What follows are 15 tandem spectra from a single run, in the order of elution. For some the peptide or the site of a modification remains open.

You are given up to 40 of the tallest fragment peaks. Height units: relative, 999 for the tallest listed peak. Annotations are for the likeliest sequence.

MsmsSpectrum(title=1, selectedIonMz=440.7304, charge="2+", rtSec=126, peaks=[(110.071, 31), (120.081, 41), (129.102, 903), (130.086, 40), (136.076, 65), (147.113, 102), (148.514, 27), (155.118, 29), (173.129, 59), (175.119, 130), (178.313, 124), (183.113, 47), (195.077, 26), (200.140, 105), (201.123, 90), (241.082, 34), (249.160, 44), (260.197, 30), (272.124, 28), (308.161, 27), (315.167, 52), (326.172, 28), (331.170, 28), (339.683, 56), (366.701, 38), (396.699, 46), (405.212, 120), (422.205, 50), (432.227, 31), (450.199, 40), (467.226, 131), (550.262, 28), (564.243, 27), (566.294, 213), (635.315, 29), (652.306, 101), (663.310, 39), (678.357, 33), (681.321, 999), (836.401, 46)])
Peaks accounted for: 136.076 -> immonium Y, 175.119 -> y1, 183.113 -> b2-NH3, 200.140 -> b2, 315.167 -> b3, 396.699 -> y6-NH3 2+, 405.212 -> y6 2+, 450.199 -> y3-NH3, 467.226 -> y3, 566.294 -> y4, 663.310 -> y5-H2O, 681.321 -> y5
What it could be: {"AKDVYER": 0.99}

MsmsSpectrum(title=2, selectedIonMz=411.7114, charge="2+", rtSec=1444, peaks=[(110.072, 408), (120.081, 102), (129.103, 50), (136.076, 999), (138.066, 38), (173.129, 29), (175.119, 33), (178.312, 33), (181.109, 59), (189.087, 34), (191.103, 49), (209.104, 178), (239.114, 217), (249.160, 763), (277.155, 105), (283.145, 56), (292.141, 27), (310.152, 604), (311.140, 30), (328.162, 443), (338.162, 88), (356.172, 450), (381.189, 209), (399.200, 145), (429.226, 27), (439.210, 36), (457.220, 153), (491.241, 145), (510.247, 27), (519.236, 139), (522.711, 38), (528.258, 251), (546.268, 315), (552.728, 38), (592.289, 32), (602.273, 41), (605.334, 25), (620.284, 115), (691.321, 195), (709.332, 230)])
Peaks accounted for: 110.072 -> immonium H, 120.081 -> immonium F, 136.076 -> immonium Y, 181.109 -> int. AH-CO, 191.103 -> y2, 209.104 -> int. AH, 239.114 -> int. HT, 249.160 -> a2, 277.155 -> b2, 283.145 -> int. YF-CO, 310.152 -> y3-H2O, 311.140 -> int. YF, 328.162 -> y3, 356.172 -> int. FAH, 381.189 -> y4-H2O, 399.200 -> y4, 457.220 -> int. FAHT, 519.236 -> int. YFAH, 528.258 -> y5-H2O, 546.268 -> y5, 691.321 -> y6-H2O, 709.332 -> y6
What it could be: {"IYFAHTA": 0.99}

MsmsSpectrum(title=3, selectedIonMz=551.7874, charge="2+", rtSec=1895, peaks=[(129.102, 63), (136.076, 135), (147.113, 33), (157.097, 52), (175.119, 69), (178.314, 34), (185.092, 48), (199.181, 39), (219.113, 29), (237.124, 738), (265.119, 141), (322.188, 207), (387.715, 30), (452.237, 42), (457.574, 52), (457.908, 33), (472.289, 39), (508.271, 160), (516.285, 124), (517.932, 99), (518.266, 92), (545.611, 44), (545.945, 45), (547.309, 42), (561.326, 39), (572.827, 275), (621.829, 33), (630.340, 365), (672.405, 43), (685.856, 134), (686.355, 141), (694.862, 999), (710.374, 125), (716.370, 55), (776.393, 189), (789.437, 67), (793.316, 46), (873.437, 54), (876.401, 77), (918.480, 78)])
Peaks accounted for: 129.102 -> y1-H2O, 147.113 -> y1, 157.097 -> a2, 185.092 -> b2, 508.271 -> y9 2+, 561.326 -> y5, 789.437 -> y7, 918.480 -> y8
What it could be: {"SPEN(deam)ISVVEK": 0.70}

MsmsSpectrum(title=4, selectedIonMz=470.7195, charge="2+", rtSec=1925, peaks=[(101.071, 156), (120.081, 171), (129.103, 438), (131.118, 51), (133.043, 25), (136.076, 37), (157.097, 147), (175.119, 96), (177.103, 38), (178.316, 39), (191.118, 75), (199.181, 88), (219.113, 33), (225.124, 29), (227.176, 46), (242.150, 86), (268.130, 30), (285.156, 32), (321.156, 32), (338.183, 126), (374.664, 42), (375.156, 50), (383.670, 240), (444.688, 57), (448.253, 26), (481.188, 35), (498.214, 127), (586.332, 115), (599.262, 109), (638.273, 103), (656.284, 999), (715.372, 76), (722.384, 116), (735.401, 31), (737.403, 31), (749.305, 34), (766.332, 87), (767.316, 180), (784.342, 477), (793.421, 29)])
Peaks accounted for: 101.071 -> immonium Q, 129.103 -> a1, 133.043 -> immonium C(cam), 136.076 -> immonium Y, 157.097 -> b1, 175.119 -> y1, 268.130 -> b2-NH3, 285.156 -> b2, 321.156 -> y2-NH3, 338.183 -> y2, 383.670 -> y6-H2O 2+, 481.188 -> y3-NH3, 498.214 -> y3, 599.262 -> y4, 638.273 -> y5-H2O, 656.284 -> y5, 767.316 -> y6-NH3, 784.342 -> y6
What it could be: {"(carb)-IQGTC(cam)YR": 0.90}

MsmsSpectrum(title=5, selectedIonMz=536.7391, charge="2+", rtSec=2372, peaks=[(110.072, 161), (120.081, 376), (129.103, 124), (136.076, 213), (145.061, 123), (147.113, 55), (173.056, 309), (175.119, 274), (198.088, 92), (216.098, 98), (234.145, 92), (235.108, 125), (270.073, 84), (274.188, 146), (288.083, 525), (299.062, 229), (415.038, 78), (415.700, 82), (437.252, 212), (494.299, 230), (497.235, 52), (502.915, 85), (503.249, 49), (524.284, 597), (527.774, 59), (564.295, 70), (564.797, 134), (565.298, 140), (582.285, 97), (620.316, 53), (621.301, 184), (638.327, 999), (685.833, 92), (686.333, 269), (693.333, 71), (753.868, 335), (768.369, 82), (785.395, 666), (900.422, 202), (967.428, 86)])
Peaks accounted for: 120.081 -> immonium F, 136.076 -> immonium Y, 145.061 -> a2, 173.056 -> b2, 175.119 -> y1, 270.073 -> b3-H2O, 274.188 -> y2, 288.083 -> b3, 437.252 -> y3, 524.284 -> y4, 620.316 -> y5-H2O, 621.301 -> y5-NH3, 638.327 -> y5, 768.369 -> y6-NH3, 785.395 -> y6, 900.422 -> y7
What it could be: {"DGDFNSYVR": 0.99}

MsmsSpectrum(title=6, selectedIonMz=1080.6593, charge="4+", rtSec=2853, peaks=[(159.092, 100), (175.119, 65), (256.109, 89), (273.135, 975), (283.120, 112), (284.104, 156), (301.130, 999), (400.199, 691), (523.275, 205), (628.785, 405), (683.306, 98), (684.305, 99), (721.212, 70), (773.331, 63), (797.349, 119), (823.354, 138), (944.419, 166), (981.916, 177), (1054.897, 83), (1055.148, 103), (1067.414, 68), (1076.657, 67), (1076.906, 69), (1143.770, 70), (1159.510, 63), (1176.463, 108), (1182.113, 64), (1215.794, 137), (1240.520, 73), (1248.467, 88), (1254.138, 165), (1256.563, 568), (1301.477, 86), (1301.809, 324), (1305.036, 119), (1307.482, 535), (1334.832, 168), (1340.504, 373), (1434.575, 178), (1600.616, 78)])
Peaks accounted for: 159.092 -> immonium W, 175.119 -> y1, 273.135 -> a2, 283.120 -> b2-H2O, 284.104 -> b2-NH3, 301.130 -> b2, 400.199 -> b3, 523.275 -> y4, 628.785 -> y10 2+, 683.306 -> y5, 684.305 -> y11-NH3 2+, 797.349 -> y6, 823.354 -> y13 2+, 944.419 -> y7, 981.916 -> y16 2+, 1067.414 -> y27 3+, 1143.770 -> y29 3+, 1159.510 -> y9, 1176.463 -> y19 2+, 1182.113 -> y30 3+, 1215.794 -> y31 3+, 1240.520 -> y20 2+, 1254.138 -> y32 3+, 1256.563 -> y10, 1305.036 -> y21 2+, 1307.482 -> y33 3+, 1340.504 -> y34 3+, 1434.575 -> y24 2+, 1600.616 -> y27 2+
What it could be: {"NWVC(cam)DTDNDC(cam)GDGSDEKNC(cam)N(deam)STETC(cam)QPSQFNC(cam)PNHR": 0.60, "NWVC(cam)DTDNDC(cam)GDGSDEKN(deam)C(cam)NSTETC(cam)QPSQFNC(cam)PNHR": 0.35}

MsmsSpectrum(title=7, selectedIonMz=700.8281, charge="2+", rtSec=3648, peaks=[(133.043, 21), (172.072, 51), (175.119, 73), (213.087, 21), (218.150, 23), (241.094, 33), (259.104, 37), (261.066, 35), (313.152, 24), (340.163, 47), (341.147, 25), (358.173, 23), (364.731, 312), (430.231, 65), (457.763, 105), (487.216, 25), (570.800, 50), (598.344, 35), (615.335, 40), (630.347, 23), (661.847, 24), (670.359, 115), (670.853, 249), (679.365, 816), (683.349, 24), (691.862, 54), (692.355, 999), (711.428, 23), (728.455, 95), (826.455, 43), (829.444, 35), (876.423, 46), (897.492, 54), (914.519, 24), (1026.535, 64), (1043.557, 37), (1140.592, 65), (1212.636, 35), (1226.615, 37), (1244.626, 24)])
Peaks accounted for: 133.043 -> immonium C(cam), 218.150 -> y2, 261.066 -> b2, 430.231 -> y4, 570.800 -> y11 2+, 630.347 -> y6, 829.444 -> y8, 1140.592 -> y11
What it could be: {"(carb)-GC(cam)PDVQASLPDAK": 0.40}

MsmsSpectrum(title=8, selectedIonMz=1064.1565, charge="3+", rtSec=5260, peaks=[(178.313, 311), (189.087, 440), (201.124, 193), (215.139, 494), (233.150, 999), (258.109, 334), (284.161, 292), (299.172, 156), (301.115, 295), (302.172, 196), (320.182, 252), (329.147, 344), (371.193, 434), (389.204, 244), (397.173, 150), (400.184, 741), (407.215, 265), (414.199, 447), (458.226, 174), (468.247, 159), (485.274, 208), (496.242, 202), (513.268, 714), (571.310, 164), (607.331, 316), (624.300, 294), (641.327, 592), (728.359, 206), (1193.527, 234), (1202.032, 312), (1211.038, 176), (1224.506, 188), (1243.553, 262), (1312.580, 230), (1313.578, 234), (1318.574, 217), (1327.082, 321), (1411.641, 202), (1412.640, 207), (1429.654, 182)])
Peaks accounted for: 189.087 -> int. ST, 201.124 -> int. VT, 215.139 -> y2-H2O, 233.150 -> y2, 258.109 -> int. QE, 299.172 -> int. NAL, 301.115 -> int. DNA, 302.172 -> y3-H2O, 320.182 -> y3, 329.147 -> b3, 389.204 -> y4-H2O, 400.184 -> b4, 407.215 -> y4, 414.199 -> int. DNAL, 458.226 -> int. VTEQ, 485.274 -> a5, 496.242 -> b5-NH3, 513.268 -> b5, 607.331 -> y6, 624.300 -> b6-NH3, 641.327 -> b6, 728.359 -> b7, 1202.032 -> b23-H2O 2+, 1211.038 -> b23 2+, 1243.553 -> b12, 1312.580 -> b13-H2O, 1313.578 -> b13-H2O M+1, 1327.082 -> b25-H2O 2+, 1411.641 -> b14-H2O, 1412.640 -> b14-NH3, 1429.654 -> b14
What it could be: {"VDNALQSGNSQESVTEQDSKDSTYSLSSTL": 0.90}

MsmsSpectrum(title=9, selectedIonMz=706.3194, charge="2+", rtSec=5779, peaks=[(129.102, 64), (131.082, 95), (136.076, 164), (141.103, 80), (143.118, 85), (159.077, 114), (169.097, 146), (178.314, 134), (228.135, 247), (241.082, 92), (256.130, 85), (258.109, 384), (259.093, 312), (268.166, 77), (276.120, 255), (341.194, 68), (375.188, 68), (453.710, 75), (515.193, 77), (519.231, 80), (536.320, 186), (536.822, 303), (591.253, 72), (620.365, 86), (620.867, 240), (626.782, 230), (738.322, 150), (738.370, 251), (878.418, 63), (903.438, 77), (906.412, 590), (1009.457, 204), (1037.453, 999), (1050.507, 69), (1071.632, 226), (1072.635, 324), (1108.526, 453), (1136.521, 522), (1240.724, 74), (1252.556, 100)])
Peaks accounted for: 141.103 -> int. PA-CO, 169.097 -> int. PA, 228.135 -> int. VQ, 258.109 -> y2-H2O, 259.093 -> y2-NH3, 276.120 -> y2, 375.188 -> y3, 453.710 -> b8 2+, 519.231 -> b9 2+, 591.253 -> b5, 738.322 -> b6, 878.418 -> a8, 906.412 -> b8, 1009.457 -> a9, 1037.453 -> b9, 1108.526 -> a10, 1136.521 -> b10
What it could be: {"DGFRDFPAMVQE": 0.90}

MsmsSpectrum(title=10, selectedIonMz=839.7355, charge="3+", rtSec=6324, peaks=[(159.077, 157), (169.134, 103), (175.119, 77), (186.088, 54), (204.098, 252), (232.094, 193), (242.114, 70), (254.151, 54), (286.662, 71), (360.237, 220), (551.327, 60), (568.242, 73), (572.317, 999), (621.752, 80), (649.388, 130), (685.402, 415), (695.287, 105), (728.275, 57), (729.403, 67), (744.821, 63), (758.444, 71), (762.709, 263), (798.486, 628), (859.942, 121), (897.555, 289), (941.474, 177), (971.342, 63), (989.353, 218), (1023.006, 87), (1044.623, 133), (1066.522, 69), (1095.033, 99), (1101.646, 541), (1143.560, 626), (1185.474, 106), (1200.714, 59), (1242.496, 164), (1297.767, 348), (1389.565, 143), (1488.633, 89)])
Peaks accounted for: nothing assigned
What it could be: no peptide assigned

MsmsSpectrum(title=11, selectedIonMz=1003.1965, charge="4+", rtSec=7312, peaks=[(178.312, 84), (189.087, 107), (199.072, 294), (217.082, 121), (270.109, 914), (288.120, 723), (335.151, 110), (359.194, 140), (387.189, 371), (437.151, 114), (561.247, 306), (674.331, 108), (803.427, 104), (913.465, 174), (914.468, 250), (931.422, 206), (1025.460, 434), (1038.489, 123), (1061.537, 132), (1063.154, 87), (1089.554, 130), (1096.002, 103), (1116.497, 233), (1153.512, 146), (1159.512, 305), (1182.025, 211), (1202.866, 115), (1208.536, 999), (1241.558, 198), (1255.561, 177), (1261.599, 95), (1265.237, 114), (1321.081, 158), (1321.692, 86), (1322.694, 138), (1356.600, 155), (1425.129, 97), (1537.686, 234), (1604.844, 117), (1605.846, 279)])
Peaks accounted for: 189.087 -> a2, 199.072 -> b2-H2O, 217.082 -> b2, 270.109 -> b3-H2O, 288.120 -> b3, 335.151 -> y2, 359.194 -> a4, 387.189 -> b4, 437.151 -> int. FEC(cam), 561.247 -> y4, 674.331 -> y5, 931.422 -> y15 2+, 1038.489 -> y17 2+, 1089.554 -> y8, 1096.002 -> y18 2+, 1116.497 -> b20-NH3 2+, 1261.599 -> y10
What it could be: {"DTAVFEC(cam)LPQHAMFGNDTITC(cam)TTHGN(deam)WTKLPEC(cam)R at M+1": 0.90}

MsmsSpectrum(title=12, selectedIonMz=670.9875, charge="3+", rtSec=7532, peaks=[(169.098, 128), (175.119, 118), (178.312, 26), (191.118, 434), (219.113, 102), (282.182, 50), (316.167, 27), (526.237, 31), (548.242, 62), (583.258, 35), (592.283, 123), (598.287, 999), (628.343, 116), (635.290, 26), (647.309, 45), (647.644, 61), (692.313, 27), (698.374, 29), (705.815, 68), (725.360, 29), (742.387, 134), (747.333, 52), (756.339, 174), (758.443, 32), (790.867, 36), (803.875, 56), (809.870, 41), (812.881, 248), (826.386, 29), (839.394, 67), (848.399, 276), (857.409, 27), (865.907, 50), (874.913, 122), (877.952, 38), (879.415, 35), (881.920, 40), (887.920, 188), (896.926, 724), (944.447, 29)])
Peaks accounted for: 169.098 -> int. PA, 175.119 -> y1, 191.118 -> a2, 219.113 -> b2, 282.182 -> int. PAL, 316.167 -> b3, 598.287 -> y17 3+, 628.343 -> y6, 647.309 -> y18 3+, 647.644 -> y18 3+ M+1, 705.815 -> y13 2+, 725.360 -> y7-NH3, 742.387 -> y7, 747.333 -> y14-H2O 2+, 756.339 -> y14 2+, 803.875 -> y15-H2O 2+, 812.881 -> y15 2+, 848.399 -> y16 2+, 857.409 -> y8, 887.920 -> y17-H2O 2+, 896.926 -> y17 2+, 944.447 -> y9
What it could be: {"AFPALTSLDLSDNPGLGER and a calcium ion in place of two protons (+37.947 Da), position not fixed by the fragments": 0.90}

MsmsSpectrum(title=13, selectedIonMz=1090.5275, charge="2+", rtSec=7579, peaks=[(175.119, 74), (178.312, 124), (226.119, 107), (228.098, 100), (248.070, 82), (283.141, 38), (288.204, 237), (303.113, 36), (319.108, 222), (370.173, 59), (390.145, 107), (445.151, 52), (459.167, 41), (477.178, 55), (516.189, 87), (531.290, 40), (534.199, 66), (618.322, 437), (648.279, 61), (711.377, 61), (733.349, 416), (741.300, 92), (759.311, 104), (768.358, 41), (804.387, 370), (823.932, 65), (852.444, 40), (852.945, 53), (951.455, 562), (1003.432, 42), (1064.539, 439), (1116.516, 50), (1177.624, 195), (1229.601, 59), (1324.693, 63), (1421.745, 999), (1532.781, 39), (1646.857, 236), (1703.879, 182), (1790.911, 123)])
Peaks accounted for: 175.119 -> y1, 226.119 -> int. PQ, 248.070 -> b2, 283.141 -> int. GPQ, 288.204 -> y2, 303.113 -> int. C(cam)AA, 319.108 -> b3, 370.173 -> int. SGPQ, 390.145 -> b4, 459.167 -> b5-H2O, 477.178 -> b5, 516.189 -> b6-H2O, 531.290 -> y4, 534.199 -> b6, 618.322 -> y5, 711.377 -> y12 2+, 733.349 -> y6, 741.300 -> b8-H2O, 759.311 -> b8, 804.387 -> y7, 823.932 -> y14 2+, 852.444 -> y15 2+, 852.945 -> y15 2+ M+1, 951.455 -> y8, 1003.432 -> b10, 1064.539 -> y9, 1116.516 -> b11, 1177.624 -> y10, 1229.601 -> b12, 1324.693 -> y11, 1421.745 -> y12, 1532.781 -> y13-NH3, 1646.857 -> y14, 1703.879 -> y15, 1790.911 -> y16
What it could be: {"SC(cam)AASGPQPFLLFAN(deam)SQDIR": 0.99}

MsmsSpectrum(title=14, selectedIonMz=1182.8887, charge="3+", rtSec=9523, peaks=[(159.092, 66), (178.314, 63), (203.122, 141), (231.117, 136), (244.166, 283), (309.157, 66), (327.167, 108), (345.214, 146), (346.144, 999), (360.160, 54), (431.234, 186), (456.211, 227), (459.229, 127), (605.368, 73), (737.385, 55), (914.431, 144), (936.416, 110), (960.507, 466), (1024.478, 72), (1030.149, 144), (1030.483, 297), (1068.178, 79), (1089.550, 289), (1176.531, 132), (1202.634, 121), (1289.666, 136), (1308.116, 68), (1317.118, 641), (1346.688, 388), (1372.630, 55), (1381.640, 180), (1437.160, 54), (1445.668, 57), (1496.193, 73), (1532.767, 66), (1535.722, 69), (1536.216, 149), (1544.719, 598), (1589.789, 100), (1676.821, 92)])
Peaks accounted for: nothing assigned
What it could be: not identified

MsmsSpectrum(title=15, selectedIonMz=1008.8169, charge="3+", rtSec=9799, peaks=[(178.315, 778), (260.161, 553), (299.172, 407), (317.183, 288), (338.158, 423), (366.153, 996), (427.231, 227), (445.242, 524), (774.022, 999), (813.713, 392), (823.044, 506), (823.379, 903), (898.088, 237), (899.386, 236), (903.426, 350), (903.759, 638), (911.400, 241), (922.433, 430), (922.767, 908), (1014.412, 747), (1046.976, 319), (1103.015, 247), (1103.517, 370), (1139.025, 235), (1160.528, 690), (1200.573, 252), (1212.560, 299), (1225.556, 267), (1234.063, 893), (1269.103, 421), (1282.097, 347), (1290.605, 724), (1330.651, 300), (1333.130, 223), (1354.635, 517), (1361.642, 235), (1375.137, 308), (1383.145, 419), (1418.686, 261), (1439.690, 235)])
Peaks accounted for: nothing assigned
What it could be: not identified

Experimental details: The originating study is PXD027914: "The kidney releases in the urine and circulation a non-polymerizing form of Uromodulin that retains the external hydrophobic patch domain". The sample analysed here came from Homo sapiens. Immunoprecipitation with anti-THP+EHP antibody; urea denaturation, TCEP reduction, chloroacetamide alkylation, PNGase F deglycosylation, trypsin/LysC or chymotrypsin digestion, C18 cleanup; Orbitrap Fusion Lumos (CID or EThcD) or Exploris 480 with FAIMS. Sample details: method: Orbitrap Fusion Lumos, trypsin digest, EThcD. The protease here was trypsin. Spectra were acquired by HCD fragmentation.